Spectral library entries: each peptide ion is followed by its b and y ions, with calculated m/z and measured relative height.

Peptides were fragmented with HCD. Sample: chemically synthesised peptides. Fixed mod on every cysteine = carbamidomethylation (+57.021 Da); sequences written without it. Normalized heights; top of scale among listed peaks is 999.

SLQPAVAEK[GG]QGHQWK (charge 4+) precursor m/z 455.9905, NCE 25
147.11 70 y(1)
201.12 280 b(2)
329.18 150 b(3)
333.19 50 y(2)
392.20 20 y(6)++
409.21 110 y(9)+++
426.23 100 b(4)
442.23 60 y(10)+++
461.25 40 y(3)
465.91 30 y(11)+++
496.92 20 b(13)+++
497.27 170 b(5)
498.26 759 y(12)+++
513.27 150 y(7)++
577.79 230 y(8)++
596.34 50 b(6)
598.31 20 y(4)
613.31 999 y(9)++
655.33 100 y(5)
662.84 390 y(10)++
698.36 210 y(11)++
746.89 120 y(12)++
783.39 40 y(6)

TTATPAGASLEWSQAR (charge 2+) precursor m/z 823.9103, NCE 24
175.12 20 y(1)
203.10 110 b(2)
246.16 20 y(2)
274.14 90 b(3)
374.21 30 y(3)
375.19 360 b(4)
461.25 80 y(4)
543.28 40 b(6)
600.30 20 b(7)
636.82 999 y(12)++
647.33 100 y(5)
671.34 50 b(8)
687.34 250 y(13)++
722.86 40 y(14)++
758.37 20 b(9)
776.37 110 y(6)
871.45 20 b(10)
889.45 60 y(7)
976.48 240 y(8)
1000.49 30 b(11)
1047.52 70 y(9)
1104.54 170 y(10)
1175.58 70 y(11)
1186.57 10 b(12)
1272.63 969 y(12)
1373.68 50 y(13)
1444.72 30 y(14)

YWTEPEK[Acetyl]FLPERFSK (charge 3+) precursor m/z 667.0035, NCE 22
350.15 260 b(2)
451.20 30 b(3)
580.24 10 b(4)
667.33 619 b(10)++
710.39 220 y(11)++
763.41 40 y(6)
774.91 100 y(12)++
825.43 999 y(13)++
918.47 80 y(14)++
926.95 30 b(14)++

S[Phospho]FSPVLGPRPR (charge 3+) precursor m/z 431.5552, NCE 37
175.12 250 y(1)
263.17 70 y(4)++
272.17 250 y(2)
291.68 280 y(5)++
315.07 70 b(2)
348.22 629 y(6)++
397.75 849 y(7)++
446.28 999 y(8)++
489.80 460 y(9)++
525.33 120 y(4)
563.33 40 y(10)++
582.35 310 y(5)
695.43 360 y(6)
794.50 90 y(7)

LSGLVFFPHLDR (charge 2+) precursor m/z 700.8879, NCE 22
175.12 70 y(1)
201.12 50 b(2)
258.14 170 b(3)
290.15 50 y(2)
371.23 310 b(4)
403.23 40 y(3)
466.24 40 y(7)++
470.30 400 b(5)
515.78 110 y(8)++
540.29 40 y(4)
572.32 70 y(9)++
600.83 300 y(10)++
617.37 190 b(6)
637.34 809 y(5)
644.35 190 y(11)++
764.43 190 b(7)
784.41 490 y(6)
931.48 999 y(7)
998.55 20 b(9)
1030.55 440 y(8)
1111.63 40 b(10)
1143.63 10 y(9)
1200.65 50 y(10)
1226.66 40 b(11)
1287.68 20 y(11)

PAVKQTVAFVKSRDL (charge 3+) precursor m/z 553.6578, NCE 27
132.10 230 y(1)
169.10 768 b(2)
268.17 384 b(3)
309.68 230 y(5)++
359.22 230 y(6)++
362.72 77 b(7)++
396.26 77 b(4)
398.24 154 b(8)++
432.75 384 y(7)++
468.27 307 y(8)++
471.77 307 b(9)++
490.26 615 y(4)
521.31 615 b(10)++
568.33 230 y(10)++
618.36 999 y(5)
625.37 77 b(6)
632.36 615 y(11)++
696.40 999 y(12)++
717.43 461 y(6)
724.44 77 b(7)
745.94 845 y(13)++
781.46 384 y(14)++
795.47 230 b(8)
864.49 384 y(7)
935.53 384 y(8)
942.54 230 b(9)
1041.61 77 b(10)

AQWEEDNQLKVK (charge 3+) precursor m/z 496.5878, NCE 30
147.11 260 y(1)
200.10 809 b(2)
246.18 310 y(2)
365.23 90 y(6)++
374.28 200 y(3)
386.18 30 b(3)
422.75 90 y(7)++
487.27 210 y(8)++
487.36 180 y(4)
551.79 320 y(9)++
615.42 70 y(5)
644.83 999 y(10)++
729.46 160 y(6)
844.49 230 y(7)
973.53 509 y(8)
1102.57 210 y(9)

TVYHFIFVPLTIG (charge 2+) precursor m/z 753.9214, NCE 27
189.12 220 y(2)
201.12 20 b(2)
290.17 110 y(3)
454.74 30 b(7)++
500.31 380 y(5)
501.25 50 b(4)
504.27 60 b(8)++
552.80 130 b(9)++
609.34 20 b(10)++
648.31 120 b(5)
659.86 70 b(11)++
716.41 50 b(12)++
761.40 160 b(6)
908.47 340 b(7)
1007.53 999 b(8)
1104.59 30 b(9)
1217.67 110 b(10)
1318.72 70 b(11)

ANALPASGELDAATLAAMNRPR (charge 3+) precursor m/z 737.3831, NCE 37
175.12 90 y(1)
186.09 789 b(2)
257.12 769 b(3)
272.17 110 y(2)
586.32 500 y(11)++
643.84 30 y(12)++
673.36 30 y(5)
700.38 100 y(13)++
744.39 60 y(6)
764.90 30 y(14)++
793.41 70 y(15)++
815.43 50 y(7)
836.93 250 y(16)++
872.44 170 y(17)++
920.97 999 y(18)++
928.51 60 y(8)
977.51 40 y(19)++
1013.03 30 y(20)++
1029.56 50 y(9)
1171.64 100 y(11)
1286.66 40 y(12)
1399.75 30 y(13)

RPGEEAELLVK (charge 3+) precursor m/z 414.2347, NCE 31
147.11 769 y(1)
246.18 679 y(2)
254.16 649 b(2)
285.14 20 b(5)++
311.18 470 b(3)
320.66 50 b(6)++
440.23 919 b(4)
472.35 460 y(4)
569.27 999 b(5)
601.39 390 y(5)
640.30 370 b(6)
672.43 240 y(6)
769.35 310 b(7)
801.47 70 y(7)
882.43 80 b(8)
995.52 20 b(9)

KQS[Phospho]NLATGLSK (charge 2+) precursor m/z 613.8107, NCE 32
147.11 373 y(1)
234.14 999 y(2)
257.16 373 b(2)
347.23 121 y(3)
404.25 395 y(4)
505.30 483 y(5)
540.76 55 b(10)++
576.34 450 y(6)
689.42 187 y(7)
722.32 88 b(6)
803.46 384 y(8)
880.39 176 b(8)
970.46 219 y(9)
993.48 154 b(9)
1080.51 77 b(10)